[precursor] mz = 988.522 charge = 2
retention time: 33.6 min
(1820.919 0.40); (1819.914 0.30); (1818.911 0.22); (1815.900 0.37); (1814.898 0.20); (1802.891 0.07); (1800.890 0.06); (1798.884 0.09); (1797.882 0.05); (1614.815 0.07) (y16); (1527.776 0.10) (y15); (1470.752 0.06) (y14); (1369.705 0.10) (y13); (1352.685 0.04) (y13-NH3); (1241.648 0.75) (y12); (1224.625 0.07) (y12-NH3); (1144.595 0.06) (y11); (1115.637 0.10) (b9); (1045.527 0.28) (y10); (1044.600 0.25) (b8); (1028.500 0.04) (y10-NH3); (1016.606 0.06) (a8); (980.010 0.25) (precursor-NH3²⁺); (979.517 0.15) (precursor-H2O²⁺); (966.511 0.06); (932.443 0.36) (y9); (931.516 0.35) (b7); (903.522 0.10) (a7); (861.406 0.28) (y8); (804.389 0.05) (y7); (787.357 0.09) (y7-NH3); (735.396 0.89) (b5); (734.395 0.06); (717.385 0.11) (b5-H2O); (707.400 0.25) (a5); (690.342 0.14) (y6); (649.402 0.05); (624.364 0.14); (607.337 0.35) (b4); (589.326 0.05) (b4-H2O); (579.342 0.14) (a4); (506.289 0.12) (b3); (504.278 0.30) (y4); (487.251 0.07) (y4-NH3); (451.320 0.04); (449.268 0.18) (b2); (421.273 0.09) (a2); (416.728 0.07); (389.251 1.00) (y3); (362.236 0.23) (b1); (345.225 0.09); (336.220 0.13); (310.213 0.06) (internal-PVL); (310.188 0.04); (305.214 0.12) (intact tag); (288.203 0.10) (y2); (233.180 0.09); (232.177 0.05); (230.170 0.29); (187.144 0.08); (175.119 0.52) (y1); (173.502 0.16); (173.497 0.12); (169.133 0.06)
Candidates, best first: {"(+304.21)-GSGTQPVLAGNGEDTIR": 0.99}
Mods: a TMTpro tag on the N-terminus
Elemental formula: C76[13C]7H139N23[15N]2O30
Cleavages seen: 15 of 16
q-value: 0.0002
Protein match: Potassium channel tetramerization domain containing 3 (Kctd3, D3ZNX0)
Position in protein: 162-178
Taxon: Rattus norvegicus
Precursor neutral mass: 1975.029 Da
Order not shown by the fragments: G12-E13

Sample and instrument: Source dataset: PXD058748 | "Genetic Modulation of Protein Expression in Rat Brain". Sample from Rattus norvegicus. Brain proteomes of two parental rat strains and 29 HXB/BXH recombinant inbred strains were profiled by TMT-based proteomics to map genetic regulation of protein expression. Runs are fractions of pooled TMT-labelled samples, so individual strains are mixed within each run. Sample conditions: material: whole brain. The peptides come from proteins digested with trypsin. Instrument = Orbitrap Fusion; fragmentation = HCD.